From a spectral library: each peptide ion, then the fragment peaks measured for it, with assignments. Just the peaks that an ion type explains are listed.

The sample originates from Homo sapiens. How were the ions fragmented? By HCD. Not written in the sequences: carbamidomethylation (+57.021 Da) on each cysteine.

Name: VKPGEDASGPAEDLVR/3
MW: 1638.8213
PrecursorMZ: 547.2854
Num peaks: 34
127.087 109 int(PG-CO)
141.103 118 int(PA-CO)
155.082 165 int(PG)
169.098 102 int(PA)
175.120 291 y1+
228.172 171 b2+
274.189 160 y2+
284.125 225 int(PGE)
298.138 50 int(PAE)
387.273 457 y3+
391.212 33 y7-H2O++
399.152 394 int(PGED)
400.221 921 y7++
428.731 165 y8++
470.188 239 int(PGEDA)
502.301 674 y4+
557.224 146 int(PGEDAS)
613.329 84 y5-H2O+
631.344 996 y5+
680.328 32 b7-NH3+
684.365 32 y6-H2O+
697.350 63 b7+
697.833 144 y14-H2O++
702.380 999 y6+
706.838 311 y14++
799.433 690 y7+
823.389 85 b9-H2O+
824.376 88 b9-NH3+
841.407 422 b9+
856.456 469 y8+
943.485 278 y9+
1014.523 127 y10+
1129.547 67 y11+
1315.615 32 y13+
Confidence: confident

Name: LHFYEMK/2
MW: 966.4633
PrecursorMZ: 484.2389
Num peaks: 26
110.071 363 imm(H)
120.081 150 imm(F)
129.102 354 y1-H2O+
130.086 192 y1-NH3+
136.075 46 imm(Y)
147.112 308 y1+
223.154 315 a2+
251.150 999 b2+
257.139 50 int(HF-CO)
260.140 29 y2-H2O+
278.153 624 y2+
283.143 179 int(FY-CO)
285.133 158 int(HF)
293.113 33 int(YE)
311.138 245 int(FY)
389.184 138 y3-H2O+
398.217 275 b3+
407.193 105 y3+
427.696 784 y6++
440.181 336 int(FYE)
570.258 197 y4+
577.240 287 int(HFYE)
662.327 34 a5+
690.319 108 b5+
717.325 898 y5+
854.380 129 y6+
Confidence: confident

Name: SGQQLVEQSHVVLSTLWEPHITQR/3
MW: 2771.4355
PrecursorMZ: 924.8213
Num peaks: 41
145.060 36 b2+
159.092 71 imm(W)
235.118 41 int(PH)
273.120 162 b3+
376.213 311 y6++
384.150 39 b4-NH3+
401.179 179 b4+
404.226 184 y3+
431.729 50 y7-H2O++
440.733 44 y7++
486.264 39 a5+
497.241 43 b5-NH3+
514.261 175 b5+
517.309 84 y4+
613.328 103 b6+
646.830 48 b12++
654.369 43 y5+
703.373 89 b13++
751.420 999 y6+
788.910 43 b15-NH3++
845.451 47 b16-NH3++
880.458 302 y7+
919.148 40 precursor-NH3+++
1016.031 47 y17++
1066.540 586 y8+
1071.562 38 y18-H2O++
1080.558 221 y18++
1130.088 218 y19++
1130.599 363 y19++ isotope
1179.614 94 y9+
1186.628 134 y20++
1187.133 266 y20++ isotope
1193.591 39 b11+
1194.601 49 b11+ isotope
1280.667 91 y10+
1292.656 91 b12+
1367.714 153 y11+
1405.745 88 b13+
1480.781 95 y12+
1579.849 44 y13+
1580.854 80 y13+ isotope
Confidence: confident

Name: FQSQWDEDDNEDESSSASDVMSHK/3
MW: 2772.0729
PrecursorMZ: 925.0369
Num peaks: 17
120.081 999 imm(F)
216.098 128 int(QS)
259.108 188 b2-NH3+
276.134 744 b2+
371.205 129 y3+
502.246 184 y4+
601.316 174 y5+
803.374 408 y7+
874.407 205 y8+
926.849 115 y17++
961.446 190 y9+
1048.470 393 y10+
1048.902 178 y19++
1135.502 471 y11+
1141.931 407 y20++
1249.486 742 y22++
1379.567 217 y13+
Confidence: confident

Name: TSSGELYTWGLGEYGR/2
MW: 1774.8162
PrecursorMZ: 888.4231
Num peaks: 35
136.077 175 imm(Y)
145.063 59 int(SG)
161.094 81 a2+
171.079 98 b2-H2O+
175.121 104 y1+
187.074 95 int(GE)
189.089 67 b2+
232.143 104 y2+
243.138 54 int(EL)
258.112 95 b3-H2O+
274.107 175 int(SGE)
300.159 120 int(GEL)
315.134 65 b4-H2O+
387.193 85 int(SGEL)
395.208 267 y3+
444.179 146 b5-H2O+
462.188 153 b5+
524.252 63 y4+
547.280 86 a6+
557.263 192 b6-H2O+
575.280 116 b6+
581.275 477 y5+
694.363 172 y6+
720.327 93 b7-H2O+
751.383 906 y7+
937.463 713 y8+
1038.513 999 y9+
1183.568 66 y10-H2O+
1184.575 70 y10-H2O+ isotope
1201.579 892 y10+
1314.663 391 y11+
1443.713 68 y12+
1500.723 80 y13+
1587.748 64 y14+
1588.760 97 y14+ isotope
Confidence: confident